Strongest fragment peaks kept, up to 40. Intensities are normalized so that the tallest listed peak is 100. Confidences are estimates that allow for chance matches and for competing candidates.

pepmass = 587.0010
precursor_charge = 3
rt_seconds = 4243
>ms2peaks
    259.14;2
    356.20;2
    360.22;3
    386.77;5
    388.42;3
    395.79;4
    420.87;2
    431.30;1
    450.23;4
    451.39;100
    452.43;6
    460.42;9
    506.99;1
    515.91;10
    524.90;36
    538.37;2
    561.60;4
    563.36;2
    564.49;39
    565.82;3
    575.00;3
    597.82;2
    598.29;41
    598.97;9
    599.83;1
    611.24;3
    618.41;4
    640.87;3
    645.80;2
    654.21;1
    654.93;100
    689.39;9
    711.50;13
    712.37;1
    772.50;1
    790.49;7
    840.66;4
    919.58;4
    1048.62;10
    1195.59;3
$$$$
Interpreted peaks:
m/z 451.39: y1 +K(tmtpro)
m/z 564.49: y2 +I
m/z 711.50: y3 +F
m/z 356.20: y3^2
m/z 840.66: y4 +E
m/z 420.87: y4^2
m/z 618.41: b4
m/z 689.39: b5 +A
m/z 790.49: b6 +T
m/z 395.79: b6^2
m/z 919.58: b7 +E
m/z 460.42: b7^2
m/z 1048.62: b8 +E
m/z 524.90: b8^2
m/z 1195.59: b9 +F
m/z 598.29: b9^2
m/z 654.93: b10^2 +I
m/z 386.77: b6-H2O^2
m/z 515.91: b8-H2O^2
m/z 452.43: y1 isotope
m/z 712.37: y3 isotope
Best match: (tmtpro)-NAGAATEEFIK(tmtpro)
Chance of being right: 0.99
Other possibilities: none
PTMs: a TMTpro tag on the N-terminus and a TMTpro tag on K11 | Chemical formula: C66[13C]14H129N15[15N]4O24 | Theoretical neutral mass: 1757.9809 Da | Precursor mass error: +0.2 ppm | Matched intensity: 89% | Bond coverage: 7 of 10 | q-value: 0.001 | From protein: Fructose-bisphosphate aldolase C (Aldoc, P05063) | Location: 320-330 | Protein's organism: Mus musculus

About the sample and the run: Source species: Mus musculus. Proteomics part of a multi-omics study of retinal aging across nine genetically diverse mouse strains (C57BL/6J, 129S1/SvImJ, NZO/HlLtJ, WSB/EiJ, CAST/EiJ, PWK/PhJ, NOD/ShiLtJ, A/J, BALB/cJ) at 4, 12 and 18+ months in both sexes. Retinal samples were randomized into TMTpro 16-plex multiplexes with a pooled carrier channel, so each run mixes strains and ages. Sample conditions: material: retina; mixed conditions: nine mouse strains at 4, 12 and 18 months, both sexes, plus pooled carrier channel. Proteolysis was carried out with trypsin. Instrument: Orbitrap Eclipse; fragmentation: CID. Expect fragment mass errors of up to 0.5 m/z.